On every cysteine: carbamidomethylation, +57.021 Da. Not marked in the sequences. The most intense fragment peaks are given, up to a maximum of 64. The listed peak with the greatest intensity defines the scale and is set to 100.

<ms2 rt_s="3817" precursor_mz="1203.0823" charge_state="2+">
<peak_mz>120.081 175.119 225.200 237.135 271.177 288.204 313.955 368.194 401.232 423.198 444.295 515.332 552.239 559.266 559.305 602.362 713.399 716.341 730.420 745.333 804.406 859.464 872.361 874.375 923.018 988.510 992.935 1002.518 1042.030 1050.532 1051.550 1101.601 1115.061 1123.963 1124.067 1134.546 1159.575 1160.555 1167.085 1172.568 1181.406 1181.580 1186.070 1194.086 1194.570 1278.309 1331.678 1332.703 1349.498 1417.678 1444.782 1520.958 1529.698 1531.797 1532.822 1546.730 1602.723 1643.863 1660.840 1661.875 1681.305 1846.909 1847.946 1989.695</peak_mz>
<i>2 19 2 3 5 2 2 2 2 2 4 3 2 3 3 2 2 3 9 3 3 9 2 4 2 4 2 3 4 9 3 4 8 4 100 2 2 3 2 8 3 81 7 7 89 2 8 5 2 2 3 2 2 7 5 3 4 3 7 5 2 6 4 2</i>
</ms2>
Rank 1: [+43.0058]-DFPRGEESLETLEEQSAGVIR
Confidence: 99%
Also possible: none
Modified residues: carbamylation on the N-terminus; Precursor mass error: -0.2 ppm; Share of listed intensity explained: 65%; Source protein: Nesprin-3 (SYNE3, Q6ZMZ3)
Peak identities:
ion	m/z
imm F	120.08
y(1)	175.12
y(2)-17	271.18
y(2)	288.20
internal FPR	401.23
y(4)	444.30
y(5)	515.33
b(4)	559.27
y(6)	602.36
y(7)-17	713.40
y(7)	730.42
b(6)	745.33
y(8)	859.46
b(7)	874.38
y(9)	988.51
y(19)-17^2	1042.03
y(19)^2	1050.53
y(10)	1101.60
y(20)-18^2	1115.06
y(20)^2	1124.07
p-18^2	1194.09
p-17^2	1194.57
y(12)	1331.68
b(12)	1417.68
y(13)	1444.78
b(13)-17	1529.70
y(14)	1531.80
b(13)	1546.73
y(15)	1660.84
y(17)	1846.91

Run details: This sample is of Homo sapiens origin. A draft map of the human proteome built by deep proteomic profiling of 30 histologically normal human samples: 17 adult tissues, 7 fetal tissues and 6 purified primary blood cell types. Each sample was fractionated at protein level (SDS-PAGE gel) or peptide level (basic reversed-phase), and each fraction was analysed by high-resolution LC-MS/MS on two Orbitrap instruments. Conditions of this sample: clinical group: histologically normal; time: adult; material: monocytes; extract: basic reversed-phase peptide fractionation; method: basic reversed-phase fractionation, LTQ Orbitrap Elite; fraction: 22. Enzyme used for proteolysis: trypsin. Note that fragmentation was by HCD.